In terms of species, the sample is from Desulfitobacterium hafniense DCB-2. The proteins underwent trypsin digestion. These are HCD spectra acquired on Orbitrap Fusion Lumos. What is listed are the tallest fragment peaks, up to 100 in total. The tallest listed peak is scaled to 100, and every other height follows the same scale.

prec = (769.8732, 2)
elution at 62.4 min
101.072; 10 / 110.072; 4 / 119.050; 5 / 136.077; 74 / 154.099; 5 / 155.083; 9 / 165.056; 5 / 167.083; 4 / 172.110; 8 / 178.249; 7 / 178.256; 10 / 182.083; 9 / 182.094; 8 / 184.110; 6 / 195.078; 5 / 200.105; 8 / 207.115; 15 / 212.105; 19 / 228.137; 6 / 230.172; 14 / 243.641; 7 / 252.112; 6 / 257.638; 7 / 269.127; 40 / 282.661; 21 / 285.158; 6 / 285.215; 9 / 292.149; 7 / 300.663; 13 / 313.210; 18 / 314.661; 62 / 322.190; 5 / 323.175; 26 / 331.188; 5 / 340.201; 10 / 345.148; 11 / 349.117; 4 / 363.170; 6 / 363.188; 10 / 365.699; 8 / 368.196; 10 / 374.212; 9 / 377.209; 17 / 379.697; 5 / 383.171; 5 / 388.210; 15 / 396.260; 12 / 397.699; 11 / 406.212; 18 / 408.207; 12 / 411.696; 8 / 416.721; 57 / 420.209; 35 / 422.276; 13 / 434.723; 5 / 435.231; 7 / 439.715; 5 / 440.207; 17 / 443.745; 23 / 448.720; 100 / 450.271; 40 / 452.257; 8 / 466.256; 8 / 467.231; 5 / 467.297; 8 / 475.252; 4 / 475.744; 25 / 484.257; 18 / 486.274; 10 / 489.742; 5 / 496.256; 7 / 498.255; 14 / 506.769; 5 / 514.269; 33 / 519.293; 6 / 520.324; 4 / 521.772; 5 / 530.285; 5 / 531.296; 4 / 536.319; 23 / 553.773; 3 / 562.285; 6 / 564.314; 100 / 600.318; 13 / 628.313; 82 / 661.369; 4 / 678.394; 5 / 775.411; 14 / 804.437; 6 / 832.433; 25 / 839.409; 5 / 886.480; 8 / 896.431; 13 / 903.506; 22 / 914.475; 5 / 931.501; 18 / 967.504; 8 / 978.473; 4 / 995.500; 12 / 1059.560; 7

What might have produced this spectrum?
(tmt)-M(ox)HNPNGVQAYY (99%)

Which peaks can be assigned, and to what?
y1+ +Y = 182.083; y2+ +Y = 345.148; b1+ +(tmt)-M(ox) = 377.209; b2+ +H = 514.269; b3+ +N = 628.313; b5+ +PN = 839.409; b5++ = 420.209; b6+ +G = 896.431; b6++ = 448.720; b7+ +V = 995.500; b7++ = 498.255; b8++ +Q = 562.285; b2-CH4SO+ = 450.271; b2-H2O+ = 496.256; b3-CH4SO+ = 564.314; b4-CH4SO+ = 661.369; b5-CH4SO+ = 775.411; b5-NH3++ = 411.696; b6-CH4SO+ = 832.433; b6-H2O++ = 439.715; b6-NH3++ = 440.207; b7-CH4SO+ = 931.501; b7-NH3+ = 978.473; b7-NH3++ = 489.742; b8-CH4SO+ = 1059.560; b8-NH3++ = 553.773; a2+ = 486.274; a3+ = 600.318; a7+ = 967.504; int. PNG = 269.127; int. GVQ = 285.158; int. QAY = 363.170; int. PNGV = 368.196; int. NPNG = 383.171; imm Q = 101.072; imm H = 110.072; imm Y = 136.077; intact tag = 230.172